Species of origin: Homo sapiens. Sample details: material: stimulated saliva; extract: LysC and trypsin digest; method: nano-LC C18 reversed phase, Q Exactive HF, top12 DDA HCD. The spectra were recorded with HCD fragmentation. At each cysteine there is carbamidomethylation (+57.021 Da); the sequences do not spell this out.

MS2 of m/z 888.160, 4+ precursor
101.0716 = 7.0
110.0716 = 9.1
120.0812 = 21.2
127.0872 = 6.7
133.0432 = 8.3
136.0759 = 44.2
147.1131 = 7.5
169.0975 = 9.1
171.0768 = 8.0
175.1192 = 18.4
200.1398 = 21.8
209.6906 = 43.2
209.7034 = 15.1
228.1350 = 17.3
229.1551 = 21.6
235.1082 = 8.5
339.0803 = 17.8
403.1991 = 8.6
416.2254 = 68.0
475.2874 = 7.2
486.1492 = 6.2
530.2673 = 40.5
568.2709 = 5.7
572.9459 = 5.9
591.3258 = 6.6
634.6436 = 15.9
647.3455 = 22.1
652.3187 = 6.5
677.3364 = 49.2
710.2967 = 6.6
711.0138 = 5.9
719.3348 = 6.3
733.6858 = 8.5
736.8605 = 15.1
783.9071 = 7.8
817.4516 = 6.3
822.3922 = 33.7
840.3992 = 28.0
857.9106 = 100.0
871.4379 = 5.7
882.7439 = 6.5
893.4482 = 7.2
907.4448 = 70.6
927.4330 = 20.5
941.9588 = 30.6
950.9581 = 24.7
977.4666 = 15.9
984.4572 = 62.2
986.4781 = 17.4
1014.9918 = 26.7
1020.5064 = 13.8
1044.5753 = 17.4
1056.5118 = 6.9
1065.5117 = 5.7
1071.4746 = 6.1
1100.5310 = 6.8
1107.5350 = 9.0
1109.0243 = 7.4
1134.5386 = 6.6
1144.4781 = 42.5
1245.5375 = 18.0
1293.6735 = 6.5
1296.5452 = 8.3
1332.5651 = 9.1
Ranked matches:
1. RIYVDAVINHMCGNAVSAGTSSTCGSYFNPGSR picked at isotope +1, very likely
Theoretical neutral mass: 3547.6031 Da
Bonds covered: 22 of 32
Precursor neutral mass: 3548.611 Da (M+1 peak)
Order not fixed by the main ion series: R1-D5, A6-V7, I8-N9, M11-C12, G13-N14, P30-S32
Assigned peaks: H immonium = 110.0716; F immonium = 120.0812; b2-17(2+) = 127.0872; C(cam) immonium = 133.0432; Y immonium = 136.0759; y1 = 175.1192; internal IN-28 = 200.1398; internal IN = 228.1350; y4 = 416.2254; y5 = 530.2673; b10(2+) = 591.3258; b5 = 647.3455; y6 = 677.3364; y13(2+) = 710.2967; b12(2+) = 736.8605; b7 = 817.4516; b14(2+) = 822.3922; y7 = 840.3992; b15(2+) = 857.9106; b16(2+) = 907.4448; y8 = 927.4330; b17-18(2+) = 941.9588; b17(2+) = 950.9581; b18-18(2+) = 977.4666; y9 = 984.4572; b18(2+) = 986.4781; b19(2+) = 1014.9918; b9 = 1044.5753; b20-18(2+) = 1056.5118; b20(2+) = 1065.5117; b21(2+) = 1109.0243; y10 = 1144.4781; y11 = 1245.5375; y12 = 1332.5651